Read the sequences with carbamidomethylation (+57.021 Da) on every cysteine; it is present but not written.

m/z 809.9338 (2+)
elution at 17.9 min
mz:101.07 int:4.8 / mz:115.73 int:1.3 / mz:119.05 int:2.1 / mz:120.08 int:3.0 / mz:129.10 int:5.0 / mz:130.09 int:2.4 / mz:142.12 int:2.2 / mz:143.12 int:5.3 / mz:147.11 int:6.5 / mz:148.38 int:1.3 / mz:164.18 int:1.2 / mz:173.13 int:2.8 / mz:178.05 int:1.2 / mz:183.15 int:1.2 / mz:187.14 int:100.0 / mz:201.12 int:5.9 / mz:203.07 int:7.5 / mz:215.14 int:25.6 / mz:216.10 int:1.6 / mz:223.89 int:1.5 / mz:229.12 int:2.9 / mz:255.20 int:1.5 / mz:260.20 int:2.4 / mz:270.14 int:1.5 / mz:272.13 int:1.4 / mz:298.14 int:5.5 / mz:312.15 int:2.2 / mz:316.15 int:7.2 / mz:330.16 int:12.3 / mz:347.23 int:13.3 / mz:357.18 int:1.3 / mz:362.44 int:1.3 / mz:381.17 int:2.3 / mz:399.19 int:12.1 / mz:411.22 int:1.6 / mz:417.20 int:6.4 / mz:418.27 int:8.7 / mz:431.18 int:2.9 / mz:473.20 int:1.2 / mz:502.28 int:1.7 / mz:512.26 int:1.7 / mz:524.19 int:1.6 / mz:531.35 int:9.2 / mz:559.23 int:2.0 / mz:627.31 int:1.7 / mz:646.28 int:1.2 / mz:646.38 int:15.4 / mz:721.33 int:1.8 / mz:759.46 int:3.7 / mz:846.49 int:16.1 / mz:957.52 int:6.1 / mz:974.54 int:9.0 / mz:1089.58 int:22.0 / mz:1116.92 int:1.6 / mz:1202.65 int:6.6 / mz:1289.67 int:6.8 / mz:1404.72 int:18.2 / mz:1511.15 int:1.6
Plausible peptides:
1. TIDSLDQSIDLASLK	0.99
Modified residues: none | Chemical formula: C69H119N17O27 | Precursor mass error: +4.3 ppm | Matched intensity: 87% | Bonds covered: 13 of 14 | Protein match: Probable polyketide synthase 16 (pks16, Q869W9) | Protein positions: 1313-1327 | Measured neutral mass: 1617.853 Da | Stretches of unproven order: T1-I2
Fragment ions:
mz:101.07 int:4.8 "immonium Q" / mz:115.73 int:1.3 "n/a" / mz:119.05 int:2.1 "n/a" / mz:120.08 int:3.0 "n/a" / mz:129.10 int:5.0 "y1-H2O" / mz:130.09 int:2.4 "y1-NH3" / mz:142.12 int:2.2 "n/a" / mz:143.12 int:5.3 "n/a" / mz:147.11 int:6.5 "y1" / mz:148.38 int:1.3 "n/a" / mz:164.18 int:1.2 "n/a" / mz:173.13 int:2.8 "SL-CO internal" / mz:178.05 int:1.2 "n/a" / mz:183.15 int:1.2 "n/a" / mz:187.14 int:100.0 "a2" / mz:201.12 int:5.9 "SL internal" / mz:203.07 int:7.5 "DS internal" / mz:215.14 int:25.6 "b2" / mz:216.10 int:1.6 "QS internal" / mz:223.89 int:1.5 "n/a" / mz:229.12 int:2.9 "ID internal" / mz:255.20 int:1.5 "n/a" / mz:260.20 int:2.4 "y2" / mz:270.14 int:1.5 "n/a" / mz:272.13 int:1.4 "n/a" / mz:298.14 int:5.5 "IDS-H2O internal" / mz:312.15 int:2.2 "b3-H2O" / mz:316.15 int:7.2 "IDS internal" / mz:330.16 int:12.3 "b3" / mz:347.23 int:13.3 "y3" / mz:357.18 int:1.3 "LDQ internal" / mz:362.44 int:1.3 "n/a" / mz:381.17 int:2.3 "n/a" / mz:399.19 int:12.1 "b4-H2O" / mz:411.22 int:1.6 "n/a" / mz:417.20 int:6.4 "b4" / mz:418.27 int:8.7 "y4" / mz:431.18 int:2.9 "DSLD internal" / mz:473.20 int:1.2 "n/a" / mz:502.28 int:1.7 "n/a" / mz:512.26 int:1.7 "b5-H2O" / mz:524.19 int:1.6 "n/a" / mz:531.35 int:9.2 "y5" / mz:559.23 int:2.0 "n/a" / mz:627.31 int:1.7 "n/a" / mz:646.28 int:1.2 "n/a" / mz:646.38 int:15.4 "y6" / mz:721.33 int:1.8 "n/a" / mz:759.46 int:3.7 "y7" / mz:846.49 int:16.1 "y8" / mz:957.52 int:6.1 "y9-NH3" / mz:974.54 int:9.0 "y9" / mz:1089.58 int:22.0 "y10" / mz:1116.92 int:1.6 "n/a" / mz:1202.65 int:6.6 "y11" / mz:1289.67 int:6.8 "n/a" / mz:1404.72 int:18.2 "y13" / mz:1511.15 int:1.6 "n/a"

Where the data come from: The study covers Dictyostelium discoideum and Salmonella enterica subsp. enterica serovar Typhimurium str. 14028S. Recorded for this sample: fraction: gel slice 1. Digested with trypsin. Spectra from Q Exactive, fragmentation method HCD.